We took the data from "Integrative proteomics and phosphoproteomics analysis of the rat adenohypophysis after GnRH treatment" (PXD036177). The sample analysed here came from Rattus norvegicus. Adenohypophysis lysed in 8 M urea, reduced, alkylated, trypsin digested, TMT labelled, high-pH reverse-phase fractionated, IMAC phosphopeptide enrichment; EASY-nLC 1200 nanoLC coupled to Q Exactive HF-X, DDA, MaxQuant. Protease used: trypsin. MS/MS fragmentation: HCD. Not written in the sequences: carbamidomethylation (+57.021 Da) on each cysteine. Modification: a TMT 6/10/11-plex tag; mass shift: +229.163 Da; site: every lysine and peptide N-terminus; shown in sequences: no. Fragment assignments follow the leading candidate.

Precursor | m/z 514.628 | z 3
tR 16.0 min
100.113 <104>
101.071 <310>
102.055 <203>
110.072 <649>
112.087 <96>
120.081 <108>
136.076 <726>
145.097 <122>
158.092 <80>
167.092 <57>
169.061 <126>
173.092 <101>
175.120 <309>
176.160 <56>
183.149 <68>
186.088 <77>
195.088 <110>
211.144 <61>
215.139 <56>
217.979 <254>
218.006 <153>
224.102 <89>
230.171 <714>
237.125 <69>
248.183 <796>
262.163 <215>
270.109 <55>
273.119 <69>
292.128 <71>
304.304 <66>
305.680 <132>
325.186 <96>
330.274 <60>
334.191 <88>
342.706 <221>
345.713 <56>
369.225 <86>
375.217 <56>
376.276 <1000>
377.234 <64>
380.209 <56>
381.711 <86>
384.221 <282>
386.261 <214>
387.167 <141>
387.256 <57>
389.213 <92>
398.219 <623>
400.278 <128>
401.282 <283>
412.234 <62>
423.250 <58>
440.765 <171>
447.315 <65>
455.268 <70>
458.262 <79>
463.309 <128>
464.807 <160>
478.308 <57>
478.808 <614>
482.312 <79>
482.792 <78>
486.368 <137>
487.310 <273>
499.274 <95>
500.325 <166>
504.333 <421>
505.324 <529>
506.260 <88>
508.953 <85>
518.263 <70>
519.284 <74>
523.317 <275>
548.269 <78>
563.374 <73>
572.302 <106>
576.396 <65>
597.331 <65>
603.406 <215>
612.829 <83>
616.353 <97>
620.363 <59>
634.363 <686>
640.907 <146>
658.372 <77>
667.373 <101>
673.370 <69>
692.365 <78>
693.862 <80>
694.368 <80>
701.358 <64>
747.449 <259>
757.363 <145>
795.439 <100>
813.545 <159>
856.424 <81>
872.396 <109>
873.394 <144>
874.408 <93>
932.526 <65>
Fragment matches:
y1	376.276
whole tag	230.171
y3	634.363
immonium H	110.072
b6++	398.219
y2	505.324
immonium Q	101.071
b3	523.317
y2-H2O	487.310
y4	747.449
b3++	262.163
b2	386.261
immonium E	102.055
b4++	305.680
b5	667.373
b6	795.439
y3-H2O	616.353
b5-H2O++	325.186
b6-H2O++	389.213
b5++	334.191
precursor-NH3+++	508.953
b8++	519.284
SGQ internal	273.119
y6	932.526
Ranked matches:
- GVHSGQIEEK - near certain, 99%
Modifications: only the fixed ones | Elemental formula: C61[13C]8H114N16[15N]2O21 | Backbone bonds with an ion: 8 of 9 | Protein match: Sodium channel protein type 7 subunit alpha (Scn7a, F1LQQ7) | Taxon: Rattus norvegicus | Precursor neutral mass: 1540.862 Da | Order taken from the database: G1-V2